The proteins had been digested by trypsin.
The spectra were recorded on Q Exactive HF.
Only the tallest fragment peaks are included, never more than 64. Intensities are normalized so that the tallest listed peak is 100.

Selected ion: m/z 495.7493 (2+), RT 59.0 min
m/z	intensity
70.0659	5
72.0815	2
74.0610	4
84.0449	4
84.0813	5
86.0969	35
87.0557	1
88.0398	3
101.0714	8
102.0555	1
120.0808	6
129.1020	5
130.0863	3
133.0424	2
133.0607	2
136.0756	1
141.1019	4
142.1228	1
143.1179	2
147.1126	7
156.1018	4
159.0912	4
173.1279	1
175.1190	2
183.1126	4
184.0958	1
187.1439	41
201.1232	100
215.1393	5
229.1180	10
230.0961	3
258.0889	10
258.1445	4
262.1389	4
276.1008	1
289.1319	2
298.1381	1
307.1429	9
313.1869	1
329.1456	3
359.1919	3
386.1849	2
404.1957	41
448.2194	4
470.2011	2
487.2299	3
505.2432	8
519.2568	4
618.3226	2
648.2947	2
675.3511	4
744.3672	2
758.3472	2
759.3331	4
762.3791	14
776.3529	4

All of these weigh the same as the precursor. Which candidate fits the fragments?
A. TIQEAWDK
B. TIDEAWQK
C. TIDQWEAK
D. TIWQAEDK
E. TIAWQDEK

Candidate A.

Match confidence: 0.99
Identified fragments:
  74.0610 a1
  84.0449 Imm-E-18
  84.0813 Imm-K-17
  86.0969 Imm-L/I
  88.0398 Imm-D
  101.0714 Imm-Q
  102.0555 Imm-E
  129.1020 y1-18
  130.0863 y1-17
  147.1126 y1
  159.0912 Imm-W
  187.1439 a2
  215.1393 b2
  262.1389 y2
  329.1456 internal QEA
  448.2194 y3
  487.2299 prec-17^2
  519.2568 y4
  648.2947 y5
  758.3472 y6-18
  759.3331 y6-17
  776.3529 y6